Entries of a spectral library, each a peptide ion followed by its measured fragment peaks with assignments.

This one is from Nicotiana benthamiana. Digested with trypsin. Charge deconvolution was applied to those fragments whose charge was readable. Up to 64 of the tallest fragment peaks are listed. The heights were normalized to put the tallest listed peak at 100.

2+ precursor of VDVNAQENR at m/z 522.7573
(110.071 3)
(129.102 9)
(130.086 3)
(131.081 4)
(136.076 3)
(145.061 2)
(147.113 13)
(149.045 3)
(159.076 4)
(167.055 3)
(169.097 5)
(171.149 3)
(175.119 5) "y1"
(185.056 20)
(187.108 14) "a2"
(203.066 13)
(214.118 6)
(215.103 25) "b2"
(231.061 25)
(244.166 2)
(246.181 13)
(283.055 4)
(288.082 13)
(289.162 7) "y2"
(299.061 5)
(300.063 6)
(301.057 12)
(310.141 13)
(310.176 7)
(311.099 4)
(329.109 5)
(339.093 7)
(357.104 7)
(361.208 3)
(375.114 5)
(388.972 2)
(400.184 3) "internal DVNA"
(409.207 6)
(418.034 5)
(418.205 8) "y3"
(426.128 3)
(427.218 8)
(436.108 2)
(458.263 12)
(471.145 4)
(529.236 3) "y4-NH3"
(537.302 7)
(546.262 18) "y4"
(555.313 100)
(617.300 32) "y5"
(652.332 3)
(669.357 21)
(714.317 7) "y6-NH3"
(731.342 54) "y6"
(742.311 5)
(756.388 7)
(813.408 24)
(830.411 27) "y7"
(847.376 3)
(928.413 6) "y8-NH3"
(945.438 27) "y8"
(956.409 4)
(980.517 3)
(1043.511 23)
Certainty: confident, 99%

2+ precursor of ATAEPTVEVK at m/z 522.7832
(100.076 10)
(101.071 7)
(102.055 5) "Imm-E"
(110.071 11)
(120.081 7)
(127.086 6)
(129.066 9)
(129.102 27) "y1-H2O"
(130.086 8) "y1-NH3"
(131.081 17)
(136.076 12)
(145.097 26) "a2"
(147.113 32) "y1"
(155.081 20) "b2-H2O"
(159.076 23)
(173.092 37) "b2"
(175.119 15)
(181.097 6)
(185.092 6)
(185.165 28)
(186.087 6)
(187.144 15)
(200.139 10)
(201.087 12)
(201.124 5)
(211.144 8)
(213.160 7)
(215.139 11)
(216.098 11)
(226.119 28) "b3-H2O"
(228.134 6)
(230.113 8)
(244.092 7)
(246.181 6) "y2"
(248.160 26)
(294.181 8)
(299.136 5)
(301.058 13)
(327.130 6)
(361.244 11)
(427.220 10) "internal EPTV"
(469.256 5)
(487.298 6)
(504.281 5)
(526.287 6) "internal PTVEV"
(531.325 6)
(571.381 47)
(602.325 23)
(672.392 100) "y6"
(682.412 5)
(700.421 8)
(701.390 9)
(801.434 19) "y7"
(814.467 15)
(815.446 17)
(817.442 12)
(831.441 44)
(832.460 12)
(872.472 38) "y8"
(886.475 17)
(932.477 11)
(954.523 20)
(1025.562 13)
(1043.611 45)
Certainty: confident, 99%